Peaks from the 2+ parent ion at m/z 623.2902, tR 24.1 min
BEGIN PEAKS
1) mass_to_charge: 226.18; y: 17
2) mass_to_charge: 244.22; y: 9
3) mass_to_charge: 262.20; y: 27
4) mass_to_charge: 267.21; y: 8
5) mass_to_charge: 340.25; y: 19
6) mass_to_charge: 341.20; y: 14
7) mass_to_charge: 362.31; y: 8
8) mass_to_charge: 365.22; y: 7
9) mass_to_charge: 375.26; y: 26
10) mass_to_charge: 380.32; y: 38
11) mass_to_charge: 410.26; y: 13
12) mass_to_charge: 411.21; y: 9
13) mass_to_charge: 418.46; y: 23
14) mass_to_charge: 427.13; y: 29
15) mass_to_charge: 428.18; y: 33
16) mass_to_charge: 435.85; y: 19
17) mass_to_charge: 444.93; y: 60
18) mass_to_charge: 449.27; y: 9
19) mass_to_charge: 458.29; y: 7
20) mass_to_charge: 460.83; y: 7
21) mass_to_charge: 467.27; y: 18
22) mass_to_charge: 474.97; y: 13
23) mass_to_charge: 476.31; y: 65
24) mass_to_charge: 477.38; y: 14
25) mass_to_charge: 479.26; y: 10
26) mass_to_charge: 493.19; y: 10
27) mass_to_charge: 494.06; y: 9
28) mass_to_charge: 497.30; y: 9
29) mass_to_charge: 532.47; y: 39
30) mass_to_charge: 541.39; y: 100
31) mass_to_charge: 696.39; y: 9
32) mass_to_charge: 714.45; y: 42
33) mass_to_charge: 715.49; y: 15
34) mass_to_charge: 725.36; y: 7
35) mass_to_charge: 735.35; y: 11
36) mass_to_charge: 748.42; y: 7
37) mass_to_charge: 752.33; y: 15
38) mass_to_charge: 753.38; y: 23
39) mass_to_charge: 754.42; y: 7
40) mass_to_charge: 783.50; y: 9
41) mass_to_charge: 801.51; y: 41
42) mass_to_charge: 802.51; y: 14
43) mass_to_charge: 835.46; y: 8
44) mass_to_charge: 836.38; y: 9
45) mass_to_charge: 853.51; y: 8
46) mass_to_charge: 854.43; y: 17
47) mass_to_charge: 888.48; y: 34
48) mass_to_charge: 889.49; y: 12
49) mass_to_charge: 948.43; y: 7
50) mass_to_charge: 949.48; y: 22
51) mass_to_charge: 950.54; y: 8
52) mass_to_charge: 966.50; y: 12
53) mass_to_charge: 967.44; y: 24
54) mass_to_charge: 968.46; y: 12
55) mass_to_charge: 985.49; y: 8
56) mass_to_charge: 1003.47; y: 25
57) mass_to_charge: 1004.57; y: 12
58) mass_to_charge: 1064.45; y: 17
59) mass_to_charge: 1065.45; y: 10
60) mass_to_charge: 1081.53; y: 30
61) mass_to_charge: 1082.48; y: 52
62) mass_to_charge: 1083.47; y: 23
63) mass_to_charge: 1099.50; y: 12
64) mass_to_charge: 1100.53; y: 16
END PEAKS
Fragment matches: 226.18 -> b2-NH3 | 262.20 -> y2 | 340.25 -> b3-H2O | 375.26 -> y3 | 427.13 -> b4-H2O | 428.18 -> b4-NH3 | 444.93 -> y8(2+) | 458.29 -> y4-H2O | 476.31 -> y4 | 477.38 -> y4 13C | 696.39 -> y6-H2O | 714.45 -> y6 | 715.49 -> y6 13C | 752.33 -> b7-H2O | 753.38 -> b7-NH3 | 754.42 -> b7-NH3 13C | 801.51 -> y7 | 802.51 -> y7 13C | 853.51 -> b8-H2O | 854.43 -> b8-NH3 | 888.48 -> y8 | 889.49 -> y8 13C | 966.50 -> b9-H2O | 967.44 -> b9-NH3 | 968.46 -> b9-NH3 13C | 985.49 -> y9-H2O | 1003.47 -> y9 | 1004.57 -> y9 13C | 1081.53 -> b10-H2O | 1082.48 -> b10-NH3 | 1083.47 -> b10-NH3 13C | 1099.50 -> b10 | 1100.53 -> y10-NH3
Suggested sequence: QNDSSTHTLDK
Match confidence: confident
Formula: C49H80N16O22
Monoisotopic mass: 1244.5633 Da
Intensity explained: 61%
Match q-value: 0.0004
From protein: Lipoprotein (Bd1981, Q6MLM6)
Protein's organism: Bdellovibrio bacteriovorus

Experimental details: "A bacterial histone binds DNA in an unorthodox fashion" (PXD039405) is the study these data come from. Sample details: organism: Bdellovibrio bacteriovorus; material: cells; extract: sucrose gradient top fraction (soluble cytosolic proteins); method: LTQ Orbitrap Velos, CID, 120 min stepped gradient. Digestion was done with trypsin. Fragmentation technique: CID. Fragment masses are of low resolution, good to about 0.5 m/z.